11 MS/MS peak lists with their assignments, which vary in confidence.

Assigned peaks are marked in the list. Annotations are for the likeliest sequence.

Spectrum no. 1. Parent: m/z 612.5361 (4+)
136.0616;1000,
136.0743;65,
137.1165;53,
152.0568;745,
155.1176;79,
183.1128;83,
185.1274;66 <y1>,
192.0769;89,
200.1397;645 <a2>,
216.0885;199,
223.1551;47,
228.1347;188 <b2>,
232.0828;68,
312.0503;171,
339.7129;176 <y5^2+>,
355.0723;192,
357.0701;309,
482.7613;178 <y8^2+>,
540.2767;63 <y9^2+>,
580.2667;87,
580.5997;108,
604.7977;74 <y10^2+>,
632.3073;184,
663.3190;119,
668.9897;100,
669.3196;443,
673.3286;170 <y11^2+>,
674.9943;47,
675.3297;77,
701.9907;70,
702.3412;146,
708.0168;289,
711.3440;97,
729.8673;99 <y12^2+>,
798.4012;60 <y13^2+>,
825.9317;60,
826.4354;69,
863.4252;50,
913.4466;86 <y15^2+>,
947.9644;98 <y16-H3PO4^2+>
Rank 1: NIVQS[+79.9663]TEHLHEDNGDVEVR[+10.0083]R[+10.0083]
Reliability: 90%
Could also be: NIVQST[+79.9663]EHLHEDNGDVEVR[+10.0083]R[+10.0083] - 5%
These differ only in where the modification sits.
Precursor neutral mass: 2446.115 Da

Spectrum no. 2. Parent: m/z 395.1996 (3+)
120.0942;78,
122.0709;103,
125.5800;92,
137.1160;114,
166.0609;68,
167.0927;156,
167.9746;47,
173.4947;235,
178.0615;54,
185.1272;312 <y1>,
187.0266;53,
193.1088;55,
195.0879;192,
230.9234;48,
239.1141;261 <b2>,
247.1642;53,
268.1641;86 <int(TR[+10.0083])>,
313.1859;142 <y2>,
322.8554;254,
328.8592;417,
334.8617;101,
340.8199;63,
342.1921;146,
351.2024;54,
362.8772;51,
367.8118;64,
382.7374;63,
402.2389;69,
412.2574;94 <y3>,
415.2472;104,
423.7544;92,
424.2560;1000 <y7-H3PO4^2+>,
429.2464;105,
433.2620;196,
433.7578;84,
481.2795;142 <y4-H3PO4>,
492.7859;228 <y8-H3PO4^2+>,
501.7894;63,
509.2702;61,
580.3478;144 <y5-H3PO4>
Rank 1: THTR[+10.0083]VS[+79.9663]VQR[+10.0083]
Reliability: 90%
Could also be: THT[+79.9663]R[+10.0083]VSVQR[+10.0083] - 10%
These differ only in where the modification sits.
Precursor neutral mass: 1182.577 Da

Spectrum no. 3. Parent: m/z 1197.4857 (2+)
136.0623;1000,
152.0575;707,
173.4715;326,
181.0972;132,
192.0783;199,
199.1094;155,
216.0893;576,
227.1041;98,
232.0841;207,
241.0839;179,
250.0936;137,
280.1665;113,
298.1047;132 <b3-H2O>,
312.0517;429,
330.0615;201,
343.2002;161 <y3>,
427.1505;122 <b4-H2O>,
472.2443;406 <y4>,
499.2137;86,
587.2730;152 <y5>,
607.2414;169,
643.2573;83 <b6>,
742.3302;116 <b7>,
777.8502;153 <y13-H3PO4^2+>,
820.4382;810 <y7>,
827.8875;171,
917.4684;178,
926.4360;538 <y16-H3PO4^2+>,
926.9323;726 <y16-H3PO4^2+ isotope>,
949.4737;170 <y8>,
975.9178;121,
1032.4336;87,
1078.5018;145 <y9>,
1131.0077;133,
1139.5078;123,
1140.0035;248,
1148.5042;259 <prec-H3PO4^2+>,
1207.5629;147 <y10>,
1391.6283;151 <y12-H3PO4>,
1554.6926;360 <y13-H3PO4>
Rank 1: EGEEPTVYS[+79.9663]DEEEPK[+8.0142]DESAR[+10.0083]
Reliability: 99%
Precursor neutral mass: 2392.957 Da

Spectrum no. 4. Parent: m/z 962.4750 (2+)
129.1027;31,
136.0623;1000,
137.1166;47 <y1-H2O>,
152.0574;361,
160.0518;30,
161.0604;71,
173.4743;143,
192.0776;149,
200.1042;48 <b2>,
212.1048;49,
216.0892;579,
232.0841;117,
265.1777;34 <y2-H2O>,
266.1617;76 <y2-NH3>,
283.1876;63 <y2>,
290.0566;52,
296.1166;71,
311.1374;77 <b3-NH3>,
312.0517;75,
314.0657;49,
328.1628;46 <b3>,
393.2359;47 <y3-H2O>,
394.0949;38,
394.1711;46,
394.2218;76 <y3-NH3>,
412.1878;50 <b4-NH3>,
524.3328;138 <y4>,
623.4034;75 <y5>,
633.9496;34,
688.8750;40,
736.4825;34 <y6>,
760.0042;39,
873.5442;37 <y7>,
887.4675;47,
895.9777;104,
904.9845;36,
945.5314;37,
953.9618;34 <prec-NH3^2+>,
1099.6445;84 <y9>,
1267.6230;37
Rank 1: QAQTQTS[+79.9663]PEHLVLQQK[+8.0142]
Reliability: 80%
Could also be: QAQTQT[+79.9663]SPEHLVLQQK[+8.0142] - 15%
These differ only in where the modification sits.
Precursor neutral mass: 1922.935 Da

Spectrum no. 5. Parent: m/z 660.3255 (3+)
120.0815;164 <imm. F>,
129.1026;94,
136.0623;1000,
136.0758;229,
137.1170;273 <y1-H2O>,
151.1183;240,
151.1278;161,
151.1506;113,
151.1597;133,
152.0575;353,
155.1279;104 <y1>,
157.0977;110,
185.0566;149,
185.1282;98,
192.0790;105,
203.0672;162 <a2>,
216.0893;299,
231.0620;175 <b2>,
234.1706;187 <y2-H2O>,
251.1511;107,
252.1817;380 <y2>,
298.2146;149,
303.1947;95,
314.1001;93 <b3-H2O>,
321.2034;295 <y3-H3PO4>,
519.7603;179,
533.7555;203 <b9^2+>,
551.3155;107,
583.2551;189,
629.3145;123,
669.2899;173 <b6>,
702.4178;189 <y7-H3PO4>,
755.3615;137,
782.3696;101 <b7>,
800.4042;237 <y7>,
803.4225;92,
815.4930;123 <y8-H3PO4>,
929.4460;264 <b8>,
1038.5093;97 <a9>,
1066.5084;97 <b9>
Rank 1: DDTSLHLFHISTGK[+8.0142]S[+79.9663]PK[+8.0142]
Reliability: 95%
Precursor neutral mass: 1977.955 Da

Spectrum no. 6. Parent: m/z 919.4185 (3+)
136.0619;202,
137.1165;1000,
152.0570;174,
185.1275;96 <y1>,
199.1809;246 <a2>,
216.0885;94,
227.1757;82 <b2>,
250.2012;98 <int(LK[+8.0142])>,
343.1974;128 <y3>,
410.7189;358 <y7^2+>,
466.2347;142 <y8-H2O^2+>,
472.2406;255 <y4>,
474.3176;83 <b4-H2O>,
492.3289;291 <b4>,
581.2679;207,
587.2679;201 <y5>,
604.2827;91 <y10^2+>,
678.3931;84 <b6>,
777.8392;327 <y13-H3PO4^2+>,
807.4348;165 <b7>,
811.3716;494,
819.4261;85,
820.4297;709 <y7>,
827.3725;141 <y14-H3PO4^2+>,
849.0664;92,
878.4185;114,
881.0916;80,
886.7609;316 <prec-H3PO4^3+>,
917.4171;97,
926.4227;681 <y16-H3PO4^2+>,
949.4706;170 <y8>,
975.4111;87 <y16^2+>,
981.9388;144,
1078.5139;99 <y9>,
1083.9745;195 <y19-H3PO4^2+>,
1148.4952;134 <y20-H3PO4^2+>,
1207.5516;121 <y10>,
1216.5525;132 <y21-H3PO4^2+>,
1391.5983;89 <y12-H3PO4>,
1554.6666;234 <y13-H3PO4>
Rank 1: LLK[+8.0142]EGEEPTVYS[+79.9663]DEEEPK[+8.0142]DESAR[+10.0083]
Reliability: 99%
Precursor neutral mass: 2755.234 Da

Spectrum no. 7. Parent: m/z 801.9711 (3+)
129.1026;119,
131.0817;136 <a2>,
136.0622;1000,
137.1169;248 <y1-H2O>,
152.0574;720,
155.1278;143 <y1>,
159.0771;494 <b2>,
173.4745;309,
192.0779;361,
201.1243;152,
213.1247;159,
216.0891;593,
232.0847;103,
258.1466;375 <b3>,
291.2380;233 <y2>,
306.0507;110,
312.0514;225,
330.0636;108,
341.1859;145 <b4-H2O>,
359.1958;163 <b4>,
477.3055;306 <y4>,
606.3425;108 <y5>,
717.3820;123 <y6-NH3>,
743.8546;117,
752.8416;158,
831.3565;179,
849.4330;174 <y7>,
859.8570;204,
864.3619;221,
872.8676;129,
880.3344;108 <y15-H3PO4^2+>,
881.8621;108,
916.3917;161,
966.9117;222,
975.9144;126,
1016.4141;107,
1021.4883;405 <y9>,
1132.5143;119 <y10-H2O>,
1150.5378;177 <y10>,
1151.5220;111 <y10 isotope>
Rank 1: TGVTSTS[+79.9663]DS[+79.9663]EEEGDDQEGEK[+8.0142]K[+8.0142]
Reliability: 80%
Could also be: another sequence or form - 20%
Precursor neutral mass: 2402.891 Da

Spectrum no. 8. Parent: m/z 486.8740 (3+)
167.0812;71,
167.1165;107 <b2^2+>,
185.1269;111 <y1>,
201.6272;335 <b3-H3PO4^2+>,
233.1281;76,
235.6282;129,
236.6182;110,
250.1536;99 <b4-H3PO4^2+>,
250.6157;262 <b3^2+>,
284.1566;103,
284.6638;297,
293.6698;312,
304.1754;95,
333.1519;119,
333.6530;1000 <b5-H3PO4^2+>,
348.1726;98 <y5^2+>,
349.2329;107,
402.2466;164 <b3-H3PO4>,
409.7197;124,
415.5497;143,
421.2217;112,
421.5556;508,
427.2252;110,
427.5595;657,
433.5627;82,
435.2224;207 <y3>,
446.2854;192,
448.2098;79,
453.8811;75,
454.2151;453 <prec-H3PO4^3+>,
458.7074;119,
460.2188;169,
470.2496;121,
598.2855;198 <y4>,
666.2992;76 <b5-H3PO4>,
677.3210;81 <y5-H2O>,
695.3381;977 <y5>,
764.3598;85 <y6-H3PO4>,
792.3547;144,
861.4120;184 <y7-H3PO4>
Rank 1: R[+10.0083]R[+10.0083]S[+79.9663]PS[+79.9663]PYYSR[+10.0083]
Reliability: 99%
Precursor neutral mass: 1457.600 Da

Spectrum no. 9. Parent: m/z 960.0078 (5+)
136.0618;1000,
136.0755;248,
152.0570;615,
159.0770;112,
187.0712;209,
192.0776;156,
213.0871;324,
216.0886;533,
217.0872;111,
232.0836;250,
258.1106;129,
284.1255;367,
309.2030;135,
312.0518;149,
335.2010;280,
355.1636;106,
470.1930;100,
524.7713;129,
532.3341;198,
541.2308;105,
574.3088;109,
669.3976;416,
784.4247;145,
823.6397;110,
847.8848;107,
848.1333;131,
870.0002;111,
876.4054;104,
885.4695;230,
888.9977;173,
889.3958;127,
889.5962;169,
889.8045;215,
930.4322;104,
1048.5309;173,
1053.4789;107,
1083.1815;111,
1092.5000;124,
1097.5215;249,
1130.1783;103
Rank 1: unassigned
Precursor neutral mass: 4795.003 Da

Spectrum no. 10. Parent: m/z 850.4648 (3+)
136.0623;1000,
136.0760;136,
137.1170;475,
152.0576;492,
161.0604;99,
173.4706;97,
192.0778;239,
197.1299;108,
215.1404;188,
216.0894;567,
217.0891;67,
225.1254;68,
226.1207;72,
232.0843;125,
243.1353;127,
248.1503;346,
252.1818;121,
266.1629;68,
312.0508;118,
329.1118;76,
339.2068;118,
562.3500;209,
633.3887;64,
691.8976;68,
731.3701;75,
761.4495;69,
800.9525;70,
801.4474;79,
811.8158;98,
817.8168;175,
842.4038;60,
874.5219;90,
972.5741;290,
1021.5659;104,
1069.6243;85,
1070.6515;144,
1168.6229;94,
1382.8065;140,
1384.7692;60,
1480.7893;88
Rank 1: no peptide assigned
Precursor neutral mass: 2548.373 Da

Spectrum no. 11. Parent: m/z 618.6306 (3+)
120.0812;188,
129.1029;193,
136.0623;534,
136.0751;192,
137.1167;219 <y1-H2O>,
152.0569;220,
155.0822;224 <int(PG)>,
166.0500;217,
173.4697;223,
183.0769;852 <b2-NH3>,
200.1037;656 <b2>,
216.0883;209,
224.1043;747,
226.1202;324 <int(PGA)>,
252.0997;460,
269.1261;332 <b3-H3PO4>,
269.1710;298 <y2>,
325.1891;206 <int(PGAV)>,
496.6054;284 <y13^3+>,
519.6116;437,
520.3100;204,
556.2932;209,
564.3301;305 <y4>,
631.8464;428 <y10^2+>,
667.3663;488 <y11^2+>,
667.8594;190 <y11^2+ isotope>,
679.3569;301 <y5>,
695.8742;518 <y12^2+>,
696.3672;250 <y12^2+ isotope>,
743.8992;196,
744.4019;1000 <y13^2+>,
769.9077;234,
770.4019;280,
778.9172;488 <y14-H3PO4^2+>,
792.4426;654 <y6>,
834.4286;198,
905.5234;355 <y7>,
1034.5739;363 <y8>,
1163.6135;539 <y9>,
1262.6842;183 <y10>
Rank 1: AQS[+79.9663]PGAVEEILDR[+10.0083]ENK[+8.0142]
Reliability: 99%
Precursor neutral mass: 1852.870 Da

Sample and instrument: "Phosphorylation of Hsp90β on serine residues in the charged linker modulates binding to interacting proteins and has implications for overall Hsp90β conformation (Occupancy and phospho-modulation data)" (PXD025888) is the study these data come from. Organism: Homo sapiens. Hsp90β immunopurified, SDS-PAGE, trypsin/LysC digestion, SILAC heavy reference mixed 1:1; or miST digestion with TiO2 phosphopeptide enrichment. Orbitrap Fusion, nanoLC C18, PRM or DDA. The experiment used Orbitrap Fusion as its mass spectrometer.